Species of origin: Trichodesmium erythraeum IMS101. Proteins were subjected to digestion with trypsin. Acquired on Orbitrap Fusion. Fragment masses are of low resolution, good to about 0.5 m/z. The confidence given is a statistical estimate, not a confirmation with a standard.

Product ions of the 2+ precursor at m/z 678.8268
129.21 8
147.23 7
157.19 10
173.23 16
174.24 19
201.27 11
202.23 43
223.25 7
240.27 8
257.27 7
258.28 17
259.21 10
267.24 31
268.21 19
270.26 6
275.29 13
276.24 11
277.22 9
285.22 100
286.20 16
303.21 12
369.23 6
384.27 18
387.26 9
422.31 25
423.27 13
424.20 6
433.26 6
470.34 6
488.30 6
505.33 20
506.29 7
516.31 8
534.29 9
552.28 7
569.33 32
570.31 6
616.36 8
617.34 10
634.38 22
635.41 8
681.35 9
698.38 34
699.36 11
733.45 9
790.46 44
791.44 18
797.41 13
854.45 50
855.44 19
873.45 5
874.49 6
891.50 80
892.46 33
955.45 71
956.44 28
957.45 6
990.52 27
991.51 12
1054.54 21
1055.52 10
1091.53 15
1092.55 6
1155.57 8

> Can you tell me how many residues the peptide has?
A total of 12 residues.

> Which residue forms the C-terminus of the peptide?
K, that is, lysine.

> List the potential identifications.
NSTVTGVEM[Oxidation]FQK (prob. 99%)

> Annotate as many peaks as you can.
147.23: y1+ +K
275.29: y2+ +Q
422.31: y3+ +F
569.33: y4+ +M[Oxidation]
698.38: y5+ +E
797.41: y6+ +V
854.45: y7+ +G
955.45: y8+ +T
1054.54: y9+ +V
1155.57: y10+ +T
202.23: b2+ +NS
303.21: b3+ +T
257.27: y2-H2O+
258.28: y2-NH3+
552.28: y4-NH3+
681.35: y5-NH3+
285.22: b3-H2O+
384.27: b4-H2O+
174.24: a2+
570.31: y4+ isotope
699.36: y5+ isotope
855.44: y7+ isotope
956.44: y8+ isotope
1055.52: y9+ isotope

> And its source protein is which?
Elongation factor Tu (tuf, Q118Z2), residues 263 to 274.